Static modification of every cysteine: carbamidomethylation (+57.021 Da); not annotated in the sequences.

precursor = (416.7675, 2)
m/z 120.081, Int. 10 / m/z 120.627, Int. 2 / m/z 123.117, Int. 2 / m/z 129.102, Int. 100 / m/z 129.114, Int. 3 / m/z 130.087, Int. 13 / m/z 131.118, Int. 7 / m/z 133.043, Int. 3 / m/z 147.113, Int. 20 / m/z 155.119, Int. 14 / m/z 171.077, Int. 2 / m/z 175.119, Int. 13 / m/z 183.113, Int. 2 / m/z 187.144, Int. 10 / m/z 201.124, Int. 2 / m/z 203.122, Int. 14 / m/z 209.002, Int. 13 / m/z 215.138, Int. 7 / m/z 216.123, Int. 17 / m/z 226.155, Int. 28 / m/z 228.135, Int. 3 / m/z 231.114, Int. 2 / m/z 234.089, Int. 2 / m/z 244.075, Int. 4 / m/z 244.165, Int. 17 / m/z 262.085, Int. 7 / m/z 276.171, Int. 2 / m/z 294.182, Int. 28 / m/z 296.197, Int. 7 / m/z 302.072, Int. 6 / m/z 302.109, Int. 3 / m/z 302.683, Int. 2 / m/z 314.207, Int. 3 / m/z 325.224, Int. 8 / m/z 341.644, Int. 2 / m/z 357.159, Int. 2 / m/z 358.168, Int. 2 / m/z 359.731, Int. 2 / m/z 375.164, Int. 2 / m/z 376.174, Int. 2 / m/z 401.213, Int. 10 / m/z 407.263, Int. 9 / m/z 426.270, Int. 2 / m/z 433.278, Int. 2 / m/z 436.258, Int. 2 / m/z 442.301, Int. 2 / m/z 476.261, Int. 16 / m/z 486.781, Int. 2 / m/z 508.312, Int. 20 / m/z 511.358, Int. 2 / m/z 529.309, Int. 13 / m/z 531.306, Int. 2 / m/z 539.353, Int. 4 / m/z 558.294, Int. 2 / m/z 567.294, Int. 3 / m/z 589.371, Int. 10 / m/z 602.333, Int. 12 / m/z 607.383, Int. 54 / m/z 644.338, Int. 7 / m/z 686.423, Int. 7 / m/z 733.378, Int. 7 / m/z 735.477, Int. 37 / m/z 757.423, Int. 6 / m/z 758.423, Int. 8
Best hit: PKVTLFK
P(correct): 0.99
Modified residues: none
Chemical formula: C41H69N9O9
Share of listed intensity explained: 62%
Backbone bonds with an ion: 6 of 6
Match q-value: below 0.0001
Source protein: Large ribosomal subunit protein uL4 (rplD, A0A3Q8CC56)
Location: 2-8
Measured neutral mass: 831.520 Da
Order not shown by the fragments: none
What each peak is: imm F = 120.081, y1-H2O = 129.102, y1-NH3 = 130.087, y1 = 147.113, VT-H2O internal = 183.113, TL-CO internal = 187.144, VT internal = 201.124, TL internal = 215.138, b2 = 226.155, y2-H2O = 276.171, y2 = 294.182, VTL-H2O internal = 296.197, VTL internal = 314.207, b3 = 325.224, y6-NH3(2+) = 359.731, y3 = 407.263, b4 = 426.270, KVTL internal = 442.301, y4 = 508.312, a5 = 511.358, b5 = 539.353, y5-H2O = 589.371, y5 = 607.383, b6 = 686.423, y6 = 735.477
Likely co-fragmented peptide: ICTLLDKPER, 3+, precursor 415.56. Ions: y1 = 175.119, y3 = 401.213, y4 = 529.309, y5 = 644.338, y6 = 757.423

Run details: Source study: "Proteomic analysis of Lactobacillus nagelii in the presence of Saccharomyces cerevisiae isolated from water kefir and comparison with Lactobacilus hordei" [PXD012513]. Enzyme: trypsin. The instrument in this experiment was Q Exactive HF; ions were fragmented by HCD.